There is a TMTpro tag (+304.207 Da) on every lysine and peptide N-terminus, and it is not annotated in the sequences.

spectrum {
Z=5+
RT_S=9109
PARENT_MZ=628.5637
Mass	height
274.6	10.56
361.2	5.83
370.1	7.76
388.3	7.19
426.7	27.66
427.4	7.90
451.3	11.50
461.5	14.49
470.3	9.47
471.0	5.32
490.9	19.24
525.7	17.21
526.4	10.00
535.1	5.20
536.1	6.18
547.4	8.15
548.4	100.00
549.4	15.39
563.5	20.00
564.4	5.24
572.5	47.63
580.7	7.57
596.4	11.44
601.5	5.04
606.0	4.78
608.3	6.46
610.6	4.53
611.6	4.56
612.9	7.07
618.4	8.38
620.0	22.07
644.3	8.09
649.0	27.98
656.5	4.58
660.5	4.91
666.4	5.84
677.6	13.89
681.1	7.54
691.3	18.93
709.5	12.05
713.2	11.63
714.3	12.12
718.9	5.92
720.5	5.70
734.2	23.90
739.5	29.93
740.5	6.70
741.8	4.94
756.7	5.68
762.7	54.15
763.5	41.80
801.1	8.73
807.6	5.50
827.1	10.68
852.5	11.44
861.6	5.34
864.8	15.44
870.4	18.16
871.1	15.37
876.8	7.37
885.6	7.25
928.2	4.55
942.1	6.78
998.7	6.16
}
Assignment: GYTLLSEGIDEMVGIIYKPK
Confidence: high, 99%
Modified residues: only the fixed ones; Mass error: -1.5 ppm; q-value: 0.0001; From protein: U5 small nuclear ribonucleoprotein 200 kDa helicase (SNRNP200, O75643); Location: 86-105
Peak identities: y(1) = 451.3 | y(2) = 548.4 | y(3)^2 = 490.9 | y(4)^2 = 572.5 | y(7)^2 = 714.3 | y(13)^3 = 691.3 | y(14)^3 = 734.2 | y(16)^3 = 801.1 | b(4) = 739.5 | b(5) = 852.5 | b(10)^2 = 677.6 | b(12)^2 = 807.6 | b(3)-H2O = 608.3 | y(2) iso1 = 549.4 | b(4) iso1 = 740.5

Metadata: Derived from Homo sapiens. Peptides were produced with trypsin as the protease. Fragmentation: CID; instrument: Orbitrap Fusion Lumos. The fragment scans are low resolution (about ±0.5 m/z).